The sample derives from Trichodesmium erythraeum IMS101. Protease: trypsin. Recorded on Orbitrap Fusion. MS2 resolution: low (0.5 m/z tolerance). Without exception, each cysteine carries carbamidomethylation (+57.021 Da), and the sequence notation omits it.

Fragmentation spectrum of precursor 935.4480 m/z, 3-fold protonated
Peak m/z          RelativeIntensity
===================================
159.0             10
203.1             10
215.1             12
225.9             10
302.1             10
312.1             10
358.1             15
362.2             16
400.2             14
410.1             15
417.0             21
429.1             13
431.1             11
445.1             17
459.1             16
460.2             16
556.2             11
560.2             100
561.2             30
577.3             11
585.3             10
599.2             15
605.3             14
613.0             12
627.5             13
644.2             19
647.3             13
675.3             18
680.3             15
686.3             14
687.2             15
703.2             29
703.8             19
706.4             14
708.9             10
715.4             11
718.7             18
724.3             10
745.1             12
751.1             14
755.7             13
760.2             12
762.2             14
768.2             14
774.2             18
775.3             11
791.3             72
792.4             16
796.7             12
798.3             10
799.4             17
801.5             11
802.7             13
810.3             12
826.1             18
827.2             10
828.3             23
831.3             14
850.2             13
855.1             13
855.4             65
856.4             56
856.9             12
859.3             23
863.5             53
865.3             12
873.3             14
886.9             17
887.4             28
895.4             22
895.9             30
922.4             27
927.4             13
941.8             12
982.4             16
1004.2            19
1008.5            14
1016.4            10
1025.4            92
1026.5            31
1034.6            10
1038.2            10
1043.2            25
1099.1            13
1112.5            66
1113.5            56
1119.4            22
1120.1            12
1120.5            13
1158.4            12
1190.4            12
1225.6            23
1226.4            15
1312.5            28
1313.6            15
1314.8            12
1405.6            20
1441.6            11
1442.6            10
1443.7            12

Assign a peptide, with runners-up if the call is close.
1. VDSDLDDTLIDKENQSEIVDPTTNK 0.99

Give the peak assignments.
362.2 (y3); 560.2 (y5); 675.3 (y6); 774.2 (y7); 887.4 (y8); 1016.4 (y9); 859.3 (y15++); 215.1 (b2); 302.1 (b3); 417.0 (b4); 760.2 (b7); 445.1 (y4-H2O); 561.2 (y5 isotope); 775.3 (y7 isotope)

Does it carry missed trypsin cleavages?
Missed sites: 1, after K12.

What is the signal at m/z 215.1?
The identity of the m/z 215.1 peak is b2: the first 2 residues (VD), charge 1+.

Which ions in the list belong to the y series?
y3, y5, y6, y7, y8, y9 and y15.